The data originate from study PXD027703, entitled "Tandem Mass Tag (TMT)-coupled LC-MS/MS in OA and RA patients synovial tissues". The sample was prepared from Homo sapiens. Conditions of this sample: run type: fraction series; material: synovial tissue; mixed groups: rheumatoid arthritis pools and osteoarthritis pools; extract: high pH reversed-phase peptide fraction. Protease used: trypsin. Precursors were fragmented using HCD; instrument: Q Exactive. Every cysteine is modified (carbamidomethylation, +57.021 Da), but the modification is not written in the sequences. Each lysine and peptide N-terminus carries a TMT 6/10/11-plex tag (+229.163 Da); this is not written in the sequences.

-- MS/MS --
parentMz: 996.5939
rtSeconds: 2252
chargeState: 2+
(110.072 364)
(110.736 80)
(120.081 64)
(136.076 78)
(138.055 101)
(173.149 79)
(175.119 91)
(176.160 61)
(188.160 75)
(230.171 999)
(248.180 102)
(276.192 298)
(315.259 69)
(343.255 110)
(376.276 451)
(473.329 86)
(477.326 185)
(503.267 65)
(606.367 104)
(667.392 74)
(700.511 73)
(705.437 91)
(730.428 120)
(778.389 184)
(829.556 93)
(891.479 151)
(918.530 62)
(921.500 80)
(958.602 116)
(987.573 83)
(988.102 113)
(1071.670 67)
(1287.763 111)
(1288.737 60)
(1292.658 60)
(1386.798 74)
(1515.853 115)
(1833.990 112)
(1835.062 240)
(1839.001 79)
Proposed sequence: LKEELSEVETK [99%]
PTMs: only the fixed ones; Calculated monoisotopic mass: 1991.1759 Da; Mass error: -1.3 ppm; Matched intensity: 51%; Backbone bonds with an ion: 9 of 10; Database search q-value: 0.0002; Protein match: Early endosome antigen 1 (EEA1, Q15075); Location: 377-387; Order not fixed by the main ion series: S6-E7
Fragment assignments: 376.276 [y1] | 477.326 [y2] | 606.367 [y3] | 705.437 [y4] | 921.500 [y6] | 1292.658 [y9] | 343.255 [b1] | 700.511 [b2] | 829.556 [b3] | 958.602 [b4] | 1071.670 [b5] | 1287.763 [b7] | 1386.798 [b8] | 1515.853 [b9] | 315.259 [a1] | 987.573 [precursor-18^2] | 230.171 [cleaved tag]